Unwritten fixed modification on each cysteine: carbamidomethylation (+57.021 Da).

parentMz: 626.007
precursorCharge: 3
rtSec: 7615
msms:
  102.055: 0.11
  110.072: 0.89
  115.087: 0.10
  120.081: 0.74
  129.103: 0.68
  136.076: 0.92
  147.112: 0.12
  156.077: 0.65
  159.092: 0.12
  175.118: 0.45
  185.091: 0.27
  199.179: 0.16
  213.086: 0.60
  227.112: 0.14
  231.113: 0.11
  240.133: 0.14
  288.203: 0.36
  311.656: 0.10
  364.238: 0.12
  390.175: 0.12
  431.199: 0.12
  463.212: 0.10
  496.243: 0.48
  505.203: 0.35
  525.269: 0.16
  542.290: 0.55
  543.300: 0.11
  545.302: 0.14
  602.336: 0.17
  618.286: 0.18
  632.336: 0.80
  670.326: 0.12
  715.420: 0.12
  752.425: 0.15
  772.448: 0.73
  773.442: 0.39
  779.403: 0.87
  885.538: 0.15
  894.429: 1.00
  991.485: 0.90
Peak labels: [(102.055, "immonium E"), (110.072, "immonium H"), (120.081, "immonium F"), (175.118, "y1"), (185.091, "internal PD-CO"), (199.179, "a2"), (213.086, "internal PD"), (288.203, "y2"), (364.238, "b3"), (496.243, "y8++"), (545.302, "y4"), (602.336, "b5"), (632.336, "y5"), (715.420, "b6"), (772.448, "b7"), (779.403, "y6"), (885.538, "b8"), (894.429, "y7"), (991.485, "y8")]
Possible identities:
1. ILHHTIGLPDFSQELR: very strong, 99%
Modifications: none
Chemical formula: C85H134N24O24
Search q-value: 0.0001
Residues the ladder does not order: I1-H3, H4-T5, Q13-E14

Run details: Peptides were generated by digestion with trypsin. These spectra were measured on Q Exactive.